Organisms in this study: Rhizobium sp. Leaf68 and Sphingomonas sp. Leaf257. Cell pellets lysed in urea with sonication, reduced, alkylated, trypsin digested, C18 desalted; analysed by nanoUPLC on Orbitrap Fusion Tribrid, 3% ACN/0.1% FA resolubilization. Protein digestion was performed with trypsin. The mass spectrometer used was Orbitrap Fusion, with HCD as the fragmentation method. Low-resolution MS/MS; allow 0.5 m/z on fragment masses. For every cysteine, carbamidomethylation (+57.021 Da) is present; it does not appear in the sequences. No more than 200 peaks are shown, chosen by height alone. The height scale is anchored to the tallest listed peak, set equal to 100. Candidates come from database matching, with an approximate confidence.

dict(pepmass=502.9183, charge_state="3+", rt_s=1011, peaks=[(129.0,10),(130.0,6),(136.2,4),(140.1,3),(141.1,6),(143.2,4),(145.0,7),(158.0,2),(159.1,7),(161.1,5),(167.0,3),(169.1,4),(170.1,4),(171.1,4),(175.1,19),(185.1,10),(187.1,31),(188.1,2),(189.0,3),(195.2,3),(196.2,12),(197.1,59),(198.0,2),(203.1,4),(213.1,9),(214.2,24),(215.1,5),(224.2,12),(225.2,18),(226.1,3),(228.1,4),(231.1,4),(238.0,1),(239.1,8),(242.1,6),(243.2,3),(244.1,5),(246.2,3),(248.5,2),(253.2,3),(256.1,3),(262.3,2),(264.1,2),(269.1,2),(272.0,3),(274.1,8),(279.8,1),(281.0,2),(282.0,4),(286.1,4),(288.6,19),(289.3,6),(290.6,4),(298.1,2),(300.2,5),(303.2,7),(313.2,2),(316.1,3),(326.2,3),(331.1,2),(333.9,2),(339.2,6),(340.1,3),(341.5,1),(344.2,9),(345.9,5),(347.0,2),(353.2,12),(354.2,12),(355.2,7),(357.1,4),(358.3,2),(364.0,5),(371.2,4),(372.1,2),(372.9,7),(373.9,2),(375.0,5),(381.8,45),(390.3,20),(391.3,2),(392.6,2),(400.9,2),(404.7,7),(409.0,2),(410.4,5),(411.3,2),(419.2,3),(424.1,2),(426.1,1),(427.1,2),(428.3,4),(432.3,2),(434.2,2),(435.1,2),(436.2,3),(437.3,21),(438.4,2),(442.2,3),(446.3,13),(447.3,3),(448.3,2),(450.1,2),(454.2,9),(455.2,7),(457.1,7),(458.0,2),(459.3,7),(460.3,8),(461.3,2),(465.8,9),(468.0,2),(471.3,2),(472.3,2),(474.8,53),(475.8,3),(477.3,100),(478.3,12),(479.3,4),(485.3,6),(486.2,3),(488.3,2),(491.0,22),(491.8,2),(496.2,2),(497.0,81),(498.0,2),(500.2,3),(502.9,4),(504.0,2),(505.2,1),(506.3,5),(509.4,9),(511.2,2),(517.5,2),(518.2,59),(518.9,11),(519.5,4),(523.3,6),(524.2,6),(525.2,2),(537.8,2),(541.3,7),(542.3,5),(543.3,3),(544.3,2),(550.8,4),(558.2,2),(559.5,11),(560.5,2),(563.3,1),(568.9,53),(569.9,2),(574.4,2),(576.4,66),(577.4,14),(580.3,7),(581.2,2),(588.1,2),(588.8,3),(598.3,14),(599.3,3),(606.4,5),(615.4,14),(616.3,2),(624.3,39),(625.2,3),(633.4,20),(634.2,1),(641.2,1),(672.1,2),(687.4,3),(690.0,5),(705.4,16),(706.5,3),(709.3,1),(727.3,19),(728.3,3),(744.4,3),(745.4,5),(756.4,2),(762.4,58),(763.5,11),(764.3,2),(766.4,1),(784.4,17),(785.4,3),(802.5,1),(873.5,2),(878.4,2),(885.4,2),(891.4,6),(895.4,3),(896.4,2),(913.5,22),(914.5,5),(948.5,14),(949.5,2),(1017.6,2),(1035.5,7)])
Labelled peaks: y4+ at 477.3, precursor-H2O+++ at 497.0, y5+ at 576.4, y10++ at 518.2, y7+ at 762.4, y9++ at 474.8, y11++ at 568.9, y7++ at 381.8, y12-H2O++ at 624.3, a2+ at 214.2, y8-H2O++ at 437.3, y3+ at 390.3, y12++ at 633.4, y1+ at 175.1, y5++ at 288.6, b7-H2O+ at 727.3, b2-NH3+ at 225.2, b8-H2O+ at 784.4, y6+ at 705.4, b6-H2O+ at 598.3, y9+ at 948.5, y5+ 13C at 577.4, y8++ at 446.3, y4+ 13C at 478.3, b3-NH3+ at 354.2, b2-H2O+ at 224.2, b3-H2O+ or y6++ at 353.2, y7+ 13C at 763.5, y10-H2O++ at 509.4, y4++ at 239.1, y10+ at 1035.5, y2+ at 303.2, b2+ at 242.1, y8+ at 891.4, b3+ at 371.2, b7-H2O+ 13C at 728.3, y6+ 13C at 706.5, y9+ 13C at 949.5, y3+ 13C at 391.3
Best match: QLETSGEGEVSSKR [0.99]
Formula: C60H103N19O26 | Theoretical neutral mass: 1505.7322 Da | Error: +0.6 ppm | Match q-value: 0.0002 | Protein match: Transcriptional repressor NrdR (nrdR, A0ABU5LMC3) | Residues whose order the peaks leave open: Q1-L2